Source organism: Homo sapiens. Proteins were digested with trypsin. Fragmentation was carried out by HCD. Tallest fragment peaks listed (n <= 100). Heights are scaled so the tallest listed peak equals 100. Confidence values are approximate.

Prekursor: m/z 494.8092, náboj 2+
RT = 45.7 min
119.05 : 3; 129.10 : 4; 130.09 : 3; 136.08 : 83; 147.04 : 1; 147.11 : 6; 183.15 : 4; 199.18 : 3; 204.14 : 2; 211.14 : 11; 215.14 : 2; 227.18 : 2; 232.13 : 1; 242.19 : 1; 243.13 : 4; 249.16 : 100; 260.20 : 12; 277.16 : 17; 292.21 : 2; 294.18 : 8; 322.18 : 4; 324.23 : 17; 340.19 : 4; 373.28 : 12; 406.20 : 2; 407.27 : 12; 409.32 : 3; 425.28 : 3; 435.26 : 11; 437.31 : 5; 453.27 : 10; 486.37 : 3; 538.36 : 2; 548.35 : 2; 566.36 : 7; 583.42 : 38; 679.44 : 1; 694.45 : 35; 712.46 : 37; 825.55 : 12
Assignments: 147.11 -> y1 +K; 260.20 -> y2 +L; 373.28 -> y3 +L; 486.37 -> y4 +L; 583.42 -> y5 +P; 292.21 -> y5²⁺; 712.46 -> y6 +Q(deam); 825.55 -> y7 +I; 277.16 -> b2 +YI; 406.20 -> b3 +Q(deam); 129.10 -> y1-H2O; 130.09 -> y1-NH3; 242.19 -> y2-H2O; 249.16 -> a2; 183.15 -> int PL-CO; 199.18 -> int LL-CO; 211.14 -> int PL; 215.14 -> int IQ(deam)-CO; 227.18 -> int LL; 243.13 -> int IQ(deam); 324.23 -> int PLL; 340.19 -> int IQ(deam)P; 437.31 -> int PLLL; 453.27 -> int IQ(deam)PL; 136.08 -> imm(Y)
Likeliest peptide: YIQ(deam)PLLLK
Probability correct: 99%
Modifications: deamidation on Q3
Molecular formula: C49H81N9O12
Protein match: Peptidoglycan recognition protein 3 (PGLYRP3, Q96LB9)
Position in protein: 154-161